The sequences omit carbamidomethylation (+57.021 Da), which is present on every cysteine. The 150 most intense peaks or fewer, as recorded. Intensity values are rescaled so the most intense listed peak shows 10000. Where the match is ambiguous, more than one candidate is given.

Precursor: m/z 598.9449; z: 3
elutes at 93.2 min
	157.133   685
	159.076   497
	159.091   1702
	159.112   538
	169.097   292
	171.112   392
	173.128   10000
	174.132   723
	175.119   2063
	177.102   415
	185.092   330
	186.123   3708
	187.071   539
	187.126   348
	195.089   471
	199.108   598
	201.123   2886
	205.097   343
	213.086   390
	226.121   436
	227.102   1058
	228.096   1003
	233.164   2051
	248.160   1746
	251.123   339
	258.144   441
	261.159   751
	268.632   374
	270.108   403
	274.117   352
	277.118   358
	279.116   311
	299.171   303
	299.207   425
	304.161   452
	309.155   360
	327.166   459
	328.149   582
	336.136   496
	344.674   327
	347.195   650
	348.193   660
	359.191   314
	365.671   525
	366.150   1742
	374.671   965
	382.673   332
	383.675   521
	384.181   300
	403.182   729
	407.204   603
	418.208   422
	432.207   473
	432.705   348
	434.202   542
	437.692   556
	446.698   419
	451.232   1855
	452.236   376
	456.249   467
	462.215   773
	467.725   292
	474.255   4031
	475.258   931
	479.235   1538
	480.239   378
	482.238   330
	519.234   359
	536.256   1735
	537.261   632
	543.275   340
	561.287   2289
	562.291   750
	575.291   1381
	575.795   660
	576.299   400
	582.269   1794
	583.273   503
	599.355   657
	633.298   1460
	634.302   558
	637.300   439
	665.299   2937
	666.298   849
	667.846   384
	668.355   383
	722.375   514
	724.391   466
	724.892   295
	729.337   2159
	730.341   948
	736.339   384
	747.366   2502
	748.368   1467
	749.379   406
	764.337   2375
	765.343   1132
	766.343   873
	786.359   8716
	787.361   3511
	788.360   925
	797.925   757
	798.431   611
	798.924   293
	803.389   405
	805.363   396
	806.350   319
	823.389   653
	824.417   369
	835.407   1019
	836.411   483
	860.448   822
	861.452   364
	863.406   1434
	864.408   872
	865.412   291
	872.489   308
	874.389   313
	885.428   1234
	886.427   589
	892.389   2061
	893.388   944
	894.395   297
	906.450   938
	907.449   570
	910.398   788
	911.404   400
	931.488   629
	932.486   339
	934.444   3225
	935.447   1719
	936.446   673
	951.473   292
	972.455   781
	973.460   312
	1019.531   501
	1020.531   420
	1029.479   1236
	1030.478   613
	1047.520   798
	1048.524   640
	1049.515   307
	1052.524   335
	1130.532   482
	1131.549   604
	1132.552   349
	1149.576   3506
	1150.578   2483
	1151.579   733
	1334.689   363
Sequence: HGGNLGETGSVGFMFER 99%
Molecular formula: C77H115N23O25S; Monoisotopic mass: 1793.8155 Da; Cleavages seen: 14 of 16; From protein: Probable transcriptional regulatory protein SPO1072 (SPO1072, Q5LUI2); Position in protein: 119-135; Species: Ruegeria pomeroyi; Observed mass: 1793.813 Da; Residues whose order the peaks leave open: H1-G2, G3-N4
Fragment assignments: 786.359 y6+, 787.361 y6+ iso1, 665.299 b7+, 729.337 y5+, 175.119 y1+, 892.389 b10-H2O+, 451.232 y3+, 582.269 y4+, 366.150 b4+, 536.256 b6+, 479.235 b5+, 1029.479 y9+, 885.428 y7+, 374.671 b8-H2O++, 730.341 y5+ iso1, 893.388 b10-H2O+ iso1, 788.360 y6+ iso2, 666.298 b7+ iso1, 910.398 b10+, 972.455 y8+, 403.182 b9-H2O++, 537.261 b6+ iso1, 1030.478 y9+ iso1, 886.427 y7+ iso1, 434.202 y3-NH3+, 383.675 b8++, 583.273 y4+ iso1, 336.136 internal GFM, 1130.532 y10+, 195.089 b2+, 304.161 y2+, 637.300 a7+, 226.121 y3++, 446.698 b10-H2O++, 911.404 b10+ iso1, 805.363 b9-H2O+, 480.239 b5+ iso1, 452.236 y3+ iso1, 268.632 b6++, 519.234 b6-NH3+, 973.460 y8+ iso1, 384.181 b8++ iso1, 894.395 b10-H2O+ iso2
Another precursor seems to contribute: YSRPEMVAIWSPETK, 3+, precursor 598.63. Ions: 248.160 y2+, 407.204 b3+, 474.255 y4+, 561.287 y5+, 633.298 b5+, 747.366 y6+, 764.337 b6+, 860.448 y7+, 863.406 b7+, 931.488 y8+, 934.444 b8+, 1047.520 b9+

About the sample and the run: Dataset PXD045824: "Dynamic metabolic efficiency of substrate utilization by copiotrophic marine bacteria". Species in the dataset: Alteromonas macleodii and Ruegeria pomeroyi DSS-3. Protein digestion was performed with trypsin. Mass spectrometer: Orbitrap Fusion.